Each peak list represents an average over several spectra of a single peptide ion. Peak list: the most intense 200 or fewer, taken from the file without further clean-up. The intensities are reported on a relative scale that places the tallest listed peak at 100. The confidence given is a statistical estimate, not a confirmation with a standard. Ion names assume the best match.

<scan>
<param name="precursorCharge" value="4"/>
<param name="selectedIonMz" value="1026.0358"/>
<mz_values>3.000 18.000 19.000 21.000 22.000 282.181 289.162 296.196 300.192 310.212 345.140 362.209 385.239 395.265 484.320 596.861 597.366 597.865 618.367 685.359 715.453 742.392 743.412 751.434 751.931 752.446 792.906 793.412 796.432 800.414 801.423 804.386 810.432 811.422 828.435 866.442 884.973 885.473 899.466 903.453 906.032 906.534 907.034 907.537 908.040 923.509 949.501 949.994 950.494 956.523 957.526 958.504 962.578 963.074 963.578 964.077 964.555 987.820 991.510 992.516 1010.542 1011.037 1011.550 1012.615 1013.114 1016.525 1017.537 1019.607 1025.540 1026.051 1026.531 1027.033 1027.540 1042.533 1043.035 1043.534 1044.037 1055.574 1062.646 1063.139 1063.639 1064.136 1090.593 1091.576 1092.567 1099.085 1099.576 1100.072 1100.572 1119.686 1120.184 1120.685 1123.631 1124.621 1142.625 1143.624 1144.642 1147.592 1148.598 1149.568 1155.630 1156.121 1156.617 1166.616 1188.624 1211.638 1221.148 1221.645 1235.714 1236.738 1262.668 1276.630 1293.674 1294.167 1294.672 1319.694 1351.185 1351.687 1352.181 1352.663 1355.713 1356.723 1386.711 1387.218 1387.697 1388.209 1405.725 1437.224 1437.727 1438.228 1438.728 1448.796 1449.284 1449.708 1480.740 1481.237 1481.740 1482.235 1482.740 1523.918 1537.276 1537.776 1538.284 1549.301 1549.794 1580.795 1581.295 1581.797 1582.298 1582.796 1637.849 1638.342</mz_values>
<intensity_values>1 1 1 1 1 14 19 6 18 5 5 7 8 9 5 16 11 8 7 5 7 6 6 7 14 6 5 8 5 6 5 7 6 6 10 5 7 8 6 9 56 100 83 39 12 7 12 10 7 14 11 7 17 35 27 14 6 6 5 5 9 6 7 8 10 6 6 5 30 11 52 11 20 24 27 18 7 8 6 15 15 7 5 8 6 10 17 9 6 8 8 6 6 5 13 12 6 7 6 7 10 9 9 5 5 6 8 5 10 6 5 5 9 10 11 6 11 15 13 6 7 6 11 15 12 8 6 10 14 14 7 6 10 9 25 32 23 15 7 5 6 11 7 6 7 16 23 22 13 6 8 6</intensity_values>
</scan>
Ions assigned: 715.453 is y_6 | 1090.593 is y_9 +IM[+15.9949]D | 742.392 is y_13^2 | 792.906 is y_14^2 +T | 884.973 is y_16^2 +LA | 949.501 is y_17^2 +E | 1042.533 is y_18^2 +W | 1099.085 is y_19^2 +L | 1155.630 is y_20^2 +L | 1293.674 is y_22^2 +FE | 1351.185 is y_23^2 +D | 1386.711 is y_24^2 +A | 1437.224 is y_25^2 +T | 958.504 is y_25^3 | 1480.740 is y_26^2 +S | 1537.276 is y_27^2 +L | 1580.795 is y_28^2 +S | 300.192 is b_3 +VVT | 484.320 is b_5 +LA | 828.435 is b_8 +NTE | 1637.849 is y_15-H2O | 282.181 is b_3-H2O | 395.265 is b_4-H2O | 810.432 is b_8-H2O | 811.422 is b_8-NH3 | 923.509 is b_9-H2O | 1010.542 is b_10-H2O | 1123.631 is b_11-H2O | 1211.638 is b_12-NH3 | 1026.051 is p^4 | 345.140 is int. NTE | 385.239 is int. VTLA | 793.412 is y_14^2+i | 885.473 is y_16^2+i | 949.994 is y_17^2+i | 950.494 is y_17^2+2i | 1011.550 is b_10-H2O+i | 1043.035 is y_18^2+i | 1043.534 is y_18^2+2i | 1044.037 is y_18^2+3i | 1099.576 is y_19^2+i | 1100.072 is y_19^2+2i | 1100.572 is y_19^2+3i | 1124.621 is b_11-H2O+i | 1156.121 is y_20^2+i | 1156.617 is y_20^2+2i | 1294.167 is y_22^2+i | 1294.672 is y_22^2+2i | 1351.687 is y_23^2+i | 1352.181 is y_23^2+2i | 1352.663 is y_23^2+3i | 1387.218 is y_24^2+i | 1387.697 is y_24^2+2i | 1388.209 is y_24^2+3i | 1437.727 is y_25^2+i | 1438.228 is y_25^2+2i | 1438.728 is y_25^2+3i | 1481.237 is y_26^2+i | 1481.740 is y_26^2+2i | 1482.235 is y_26^2+3i | 1537.776 is y_27^2+i | 1538.284 is y_27^2+2i | 1581.295 is y_28^2+i | 1581.797 is y_28^2+2i | 1582.298 is y_28^2+3i
Proposed peptides:
#1 VVTLANTEISLSTADFELLWELATHAGQIM[+15.9949]DRDALLK (99%)
Formula: C182H294N46O59S | Calculated mass: 4100.1140 Da | Explained intensity: 42% | Protein's organism: Escherichia coli | Order not fixed by the main ion series: V1-T3, L4-A5, N6-E8, F16-E17, L22-A23, H25-Q28, I29-D31, R32-K37

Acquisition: Species of origin: Escherichia coli. Dissociation method: HCD.